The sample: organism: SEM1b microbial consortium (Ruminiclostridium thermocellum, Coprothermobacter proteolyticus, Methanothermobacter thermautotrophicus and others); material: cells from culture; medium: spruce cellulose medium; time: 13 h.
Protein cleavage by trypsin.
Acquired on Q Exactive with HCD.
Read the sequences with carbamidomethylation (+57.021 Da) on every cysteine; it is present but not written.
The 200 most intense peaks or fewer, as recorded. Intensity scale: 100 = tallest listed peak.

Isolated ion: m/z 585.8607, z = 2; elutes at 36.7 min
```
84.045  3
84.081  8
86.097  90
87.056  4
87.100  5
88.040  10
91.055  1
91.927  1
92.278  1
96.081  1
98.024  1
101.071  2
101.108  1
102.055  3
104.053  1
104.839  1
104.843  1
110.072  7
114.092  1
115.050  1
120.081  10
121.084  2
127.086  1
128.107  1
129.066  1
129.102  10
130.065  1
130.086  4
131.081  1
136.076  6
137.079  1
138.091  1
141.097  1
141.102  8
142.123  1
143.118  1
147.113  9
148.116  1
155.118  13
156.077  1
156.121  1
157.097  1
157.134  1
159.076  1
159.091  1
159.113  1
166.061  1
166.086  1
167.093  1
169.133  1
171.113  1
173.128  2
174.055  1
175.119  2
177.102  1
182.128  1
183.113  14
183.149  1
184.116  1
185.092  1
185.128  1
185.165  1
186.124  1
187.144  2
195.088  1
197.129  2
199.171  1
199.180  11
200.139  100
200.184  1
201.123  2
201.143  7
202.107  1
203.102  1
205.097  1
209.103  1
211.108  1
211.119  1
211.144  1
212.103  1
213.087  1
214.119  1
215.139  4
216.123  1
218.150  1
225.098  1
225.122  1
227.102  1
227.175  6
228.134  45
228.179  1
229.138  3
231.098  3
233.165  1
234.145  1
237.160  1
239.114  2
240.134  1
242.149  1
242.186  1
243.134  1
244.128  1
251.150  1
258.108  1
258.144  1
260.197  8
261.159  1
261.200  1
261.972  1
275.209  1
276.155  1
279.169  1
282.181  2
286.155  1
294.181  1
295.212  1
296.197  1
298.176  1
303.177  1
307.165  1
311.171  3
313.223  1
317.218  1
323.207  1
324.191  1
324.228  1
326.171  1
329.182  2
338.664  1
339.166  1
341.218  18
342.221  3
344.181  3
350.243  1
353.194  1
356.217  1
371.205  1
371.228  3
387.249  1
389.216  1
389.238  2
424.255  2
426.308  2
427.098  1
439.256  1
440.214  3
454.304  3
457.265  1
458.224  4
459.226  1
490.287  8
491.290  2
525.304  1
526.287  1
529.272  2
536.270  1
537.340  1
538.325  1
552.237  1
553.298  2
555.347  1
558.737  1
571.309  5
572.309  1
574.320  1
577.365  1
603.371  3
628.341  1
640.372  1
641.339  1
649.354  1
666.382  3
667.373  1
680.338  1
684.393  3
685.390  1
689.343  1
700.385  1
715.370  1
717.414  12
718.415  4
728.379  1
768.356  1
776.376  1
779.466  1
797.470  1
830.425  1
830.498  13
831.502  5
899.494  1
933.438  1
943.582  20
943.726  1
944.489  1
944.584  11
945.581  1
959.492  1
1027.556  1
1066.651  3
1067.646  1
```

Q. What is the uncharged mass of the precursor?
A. It comes to 1169.707 Da, via (m/z − 1.00728) × 2.

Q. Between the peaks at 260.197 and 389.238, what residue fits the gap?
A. Peak-to-peak difference 129.041; matches glutamate (E), residue mass 129.043.

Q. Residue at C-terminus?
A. The residue is lysine (K).

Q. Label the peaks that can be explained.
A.
- y1, 147.113
- y2, 260.197
- y3, 389.238
- y4, 490.287
- y5, 603.371
- y6, 717.414
- y7, 830.498
- y8, 943.582
- b2, 228.134
- b3, 341.218
- b4, 454.304
- y1-H2O, 129.102
- y1-NH3, 130.086
- y2-H2O, 242.186
- y3-H2O, 371.228
- y6-NH3, 700.385
- b2-NH3, 211.108
- b3-H2O, 323.207
- b3-NH3, 324.191
- a1, 87.056
- a2, 200.139
- a3, 313.223
- a4, 426.308
- internal IT-CO, 187.144
- internal IT-H2O, 197.129
- internal IL-CO, 199.180
- internal TE-CO, 203.102
- internal TE-H2O, 213.087
- internal IT, 215.139
- internal EI-H2O, 225.122
- internal IL, 227.175
- internal TE, 231.098
- internal EI, 243.134
- internal NIT-H2O, 311.171
- internal ITE-H2O, 326.171
- internal NIT, 329.182
- internal ITE, 344.181
- internal ITEI, 457.265
- internal NITE, 458.224
- imm E-H2O, 84.045
- imm K-NH3, 84.081
- imm L/I, 86.097
- imm K, 101.108
- imm E, 102.055
- imm L/I isotope, 87.100
- y1 isotope, 148.116
- internal IL-CO isotope, 200.184
- a2 isotope, 201.143
- internal IL isotope, 228.179
- b2 isotope, 229.138
- y2 isotope, 261.200
- b3 isotope, 342.221
- internal NITE isotope, 459.226
- y4 isotope, 491.290
- y6 isotope, 718.415
- y7 isotope, 831.502
- y8 isotope, 944.584
- y8 2nd isotope, 945.581

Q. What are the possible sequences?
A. NILINITEIK (confidence 0.99)

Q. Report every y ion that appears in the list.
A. y1, y2, y3, y4, y5, y6, y7 and y8.

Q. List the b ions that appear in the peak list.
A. b2, b3 and b4.